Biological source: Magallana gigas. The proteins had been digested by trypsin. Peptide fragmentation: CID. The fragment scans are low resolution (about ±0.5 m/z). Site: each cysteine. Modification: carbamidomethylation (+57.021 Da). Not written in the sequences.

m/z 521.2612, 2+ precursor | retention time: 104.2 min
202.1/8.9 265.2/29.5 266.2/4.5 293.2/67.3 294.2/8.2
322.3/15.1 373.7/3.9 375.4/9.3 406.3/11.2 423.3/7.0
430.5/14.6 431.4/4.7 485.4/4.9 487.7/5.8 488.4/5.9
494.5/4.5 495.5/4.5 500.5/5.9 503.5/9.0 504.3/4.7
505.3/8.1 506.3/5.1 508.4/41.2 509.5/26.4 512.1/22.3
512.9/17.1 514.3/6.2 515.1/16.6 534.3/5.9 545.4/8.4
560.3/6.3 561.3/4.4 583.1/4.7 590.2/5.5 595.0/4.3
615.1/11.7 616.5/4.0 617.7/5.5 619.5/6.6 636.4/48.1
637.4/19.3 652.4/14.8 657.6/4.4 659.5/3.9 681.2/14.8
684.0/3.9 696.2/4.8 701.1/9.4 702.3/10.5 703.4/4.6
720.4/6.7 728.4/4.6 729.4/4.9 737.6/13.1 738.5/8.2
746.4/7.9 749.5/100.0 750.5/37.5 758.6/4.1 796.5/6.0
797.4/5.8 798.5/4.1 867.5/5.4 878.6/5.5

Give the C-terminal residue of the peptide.
Arginine, i.e. R.

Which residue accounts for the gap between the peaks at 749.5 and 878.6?
Gap 129.1: glutamate (E), residue mass 129.0.

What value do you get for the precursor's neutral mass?
The expression (m/z − 1.00728) × 2 evaluates to 1040.508 Da.

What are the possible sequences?
* YEIQWFR	near certain

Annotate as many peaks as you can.
322.3 y2
508.4 y3
636.4 y4
749.5 y5
375.4 y5^2
878.6 y6
293.2 b2
406.3 b3
534.3 b4
720.4 b5
867.5 b6
619.5 y4-NH3
702.3 b5-H2O
265.2 a2
637.4 y4+i
750.5 y5+i